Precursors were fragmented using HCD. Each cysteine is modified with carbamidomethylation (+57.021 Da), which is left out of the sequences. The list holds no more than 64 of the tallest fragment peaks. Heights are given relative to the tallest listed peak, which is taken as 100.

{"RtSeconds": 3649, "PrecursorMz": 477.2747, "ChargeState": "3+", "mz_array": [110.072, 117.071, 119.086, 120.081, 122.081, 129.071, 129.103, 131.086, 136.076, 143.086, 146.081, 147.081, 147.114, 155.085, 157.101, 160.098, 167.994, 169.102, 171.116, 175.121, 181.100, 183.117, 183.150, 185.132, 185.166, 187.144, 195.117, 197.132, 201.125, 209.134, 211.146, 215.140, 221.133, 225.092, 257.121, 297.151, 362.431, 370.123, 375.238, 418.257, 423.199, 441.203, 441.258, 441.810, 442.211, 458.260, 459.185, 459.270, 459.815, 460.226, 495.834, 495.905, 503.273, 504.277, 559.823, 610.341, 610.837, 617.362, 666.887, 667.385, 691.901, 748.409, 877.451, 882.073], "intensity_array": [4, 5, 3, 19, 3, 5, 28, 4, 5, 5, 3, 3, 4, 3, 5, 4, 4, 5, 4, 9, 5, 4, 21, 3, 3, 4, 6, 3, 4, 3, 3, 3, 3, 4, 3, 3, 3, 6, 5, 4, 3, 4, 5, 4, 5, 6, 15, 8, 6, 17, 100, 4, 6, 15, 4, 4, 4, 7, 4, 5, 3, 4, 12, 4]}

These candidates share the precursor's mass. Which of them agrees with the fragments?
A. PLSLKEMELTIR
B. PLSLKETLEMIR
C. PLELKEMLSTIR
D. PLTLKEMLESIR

Answer: D (PLTLKEMLESIR). How many b and y ions match? 4 for A, 4 for B, 4 for C and 11 for D.

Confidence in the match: very strong, 99%
Peak assignments: y1 175.121; y3 375.238; y4 504.277; y5 617.362; y6 748.409; y7 877.451; y8²⁺ 503.273; y9²⁺ 559.823; y10²⁺ 610.341; y11²⁺ 666.887; b2 211.146; a2 183.150; y11²⁺+i 667.385